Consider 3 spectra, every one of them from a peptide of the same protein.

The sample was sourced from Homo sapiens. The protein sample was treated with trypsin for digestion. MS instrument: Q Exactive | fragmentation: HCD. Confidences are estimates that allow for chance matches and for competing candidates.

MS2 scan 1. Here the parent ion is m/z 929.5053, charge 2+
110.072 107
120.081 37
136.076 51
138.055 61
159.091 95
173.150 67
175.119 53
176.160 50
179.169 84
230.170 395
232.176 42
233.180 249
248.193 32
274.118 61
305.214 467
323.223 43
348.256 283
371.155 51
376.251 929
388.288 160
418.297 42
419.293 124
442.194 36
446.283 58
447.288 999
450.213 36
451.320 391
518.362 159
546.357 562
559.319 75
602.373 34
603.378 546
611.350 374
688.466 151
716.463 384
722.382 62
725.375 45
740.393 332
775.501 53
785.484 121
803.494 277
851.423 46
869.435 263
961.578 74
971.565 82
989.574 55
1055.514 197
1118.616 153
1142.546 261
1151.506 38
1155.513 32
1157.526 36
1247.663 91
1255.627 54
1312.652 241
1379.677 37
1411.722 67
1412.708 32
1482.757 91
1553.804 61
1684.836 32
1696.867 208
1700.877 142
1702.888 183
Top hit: (+304.21)-AAVGLSWEEC(+57.02)K(+304.21), near certain
Matched peaks:
| m/z | ion |
|---|---|
| 159.091 | imm(W) |
| 274.118 | internal SW |
| 305.214 | cleaved tag |
| 348.256 | a1+ |
| 376.251 | b1+ |
| 419.293 | a2+ |
| 447.288 | b2+ |
| 451.320 | y1+ |
| 518.362 | a3+ |
| 546.357 | b3+ |
| 603.378 | b4+ |
| 611.350 | y2+ |
| 688.466 | a5+ |
| 716.463 | b5+ |
| 722.382 | y3-H2O+ |
| 740.393 | y3+ |
| 775.501 | a6+ |
| 785.484 | b6-H2O+ |
| 803.494 | b6+ |
| 851.423 | y4-H2O+ |
| 869.435 | y4+ |
| 961.578 | a7+ |
| 971.565 | b7-H2O+ |
| 989.574 | b7+ |
| 1055.514 | y5+ |
| 1118.616 | b8+ |
| 1142.546 | y6+ |
| 1247.663 | b9+ |
| 1255.627 | y7+ |
| 1312.652 | y8+ |
| 1411.722 | y9+ |
| 1482.757 | y10+ |

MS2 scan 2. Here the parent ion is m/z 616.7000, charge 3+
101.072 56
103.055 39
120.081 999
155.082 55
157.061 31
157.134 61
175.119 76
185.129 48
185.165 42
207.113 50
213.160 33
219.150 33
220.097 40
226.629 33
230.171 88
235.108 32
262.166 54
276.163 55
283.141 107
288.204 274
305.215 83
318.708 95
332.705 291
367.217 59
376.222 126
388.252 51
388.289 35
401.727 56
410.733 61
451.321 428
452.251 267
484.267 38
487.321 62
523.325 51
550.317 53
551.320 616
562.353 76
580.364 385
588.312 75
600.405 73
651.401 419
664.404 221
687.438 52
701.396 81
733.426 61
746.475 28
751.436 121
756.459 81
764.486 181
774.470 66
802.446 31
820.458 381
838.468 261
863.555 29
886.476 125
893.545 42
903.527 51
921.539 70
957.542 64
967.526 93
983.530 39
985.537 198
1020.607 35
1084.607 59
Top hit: (+304.21)-M(+15.99)VLSSFVLAEK(+304.21), near certain
Matched peaks:
| m/z | ion |
|---|---|
| 120.081 | imm(F) |
| 157.134 | internal LA-CO |
| 185.129 | internal LA |
| 185.165 | internal VL-CO |
| 207.113 | internal SF-CO |
| 213.160 | internal VL |
| 235.108 | internal SF |
| 305.215 | cleaved tag |
| 451.321 | y1+ |
| 452.251 | b1+ |
| 487.321 | b2-CH4SO+ |
| 523.325 | a2+ |
| 551.320 | b2+ |
| 562.353 | y2-H2O+ |
| 580.364 | y2+ |
| 600.405 | b3-CH4SO+ |
| 651.401 | y3+ |
| 664.404 | b3+ |
| 687.438 | b4-CH4SO+ |
| 733.426 | b4-H2O+ |
| 746.475 | y4-H2O+ |
| 751.436 | b4+ |
| 764.486 | y4+ |
| 774.470 | b5-CH4SO+ |
| 820.458 | b5-H2O+ |
| 838.468 | b5+ |
| 863.555 | y5+ |
| 921.539 | b6-CH4SO+ |
| 957.542 | a6+ |
| 967.526 | b6-H2O+ |
| 985.537 | b6+ |
| 1020.607 | b7-CH4SO+ |
| 1084.607 | b7+ |

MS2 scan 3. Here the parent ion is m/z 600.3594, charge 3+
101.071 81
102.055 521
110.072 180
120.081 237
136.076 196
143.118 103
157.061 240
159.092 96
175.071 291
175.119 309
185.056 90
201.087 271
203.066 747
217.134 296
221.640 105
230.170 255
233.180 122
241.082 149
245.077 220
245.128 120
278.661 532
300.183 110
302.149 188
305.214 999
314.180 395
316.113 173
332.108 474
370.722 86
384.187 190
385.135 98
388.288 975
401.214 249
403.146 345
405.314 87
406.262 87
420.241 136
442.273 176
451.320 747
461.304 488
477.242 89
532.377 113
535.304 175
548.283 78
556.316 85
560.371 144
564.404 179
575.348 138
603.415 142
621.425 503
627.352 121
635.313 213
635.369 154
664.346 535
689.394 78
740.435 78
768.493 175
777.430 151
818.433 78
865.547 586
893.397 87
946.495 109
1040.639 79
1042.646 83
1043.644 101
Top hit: SDEAVK(+304.21)PFGLK(+304.21), near certain
Matched peaks:
| m/z | ion |
|---|---|
| 102.055 | imm(E) |
| 120.081 | imm(F) |
| 175.071 | a2+ |
| 185.056 | b2-H2O+ |
| 203.066 | b2+ |
| 302.149 | internal PFG |
| 305.214 | cleaved tag |
| 316.113 | internal DEA |
| 332.108 | b3+ |
| 385.135 | b4-H2O+ |
| 403.146 | b4+ |
| 451.320 | y1+ |
| 564.404 | y2+ |
| 603.415 | y3-H2O+ |
| 621.425 | y3+ |
| 768.493 | y4+ |
| 865.547 | y5+ |

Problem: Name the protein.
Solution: Fatty acid synthase (FASN, P49327).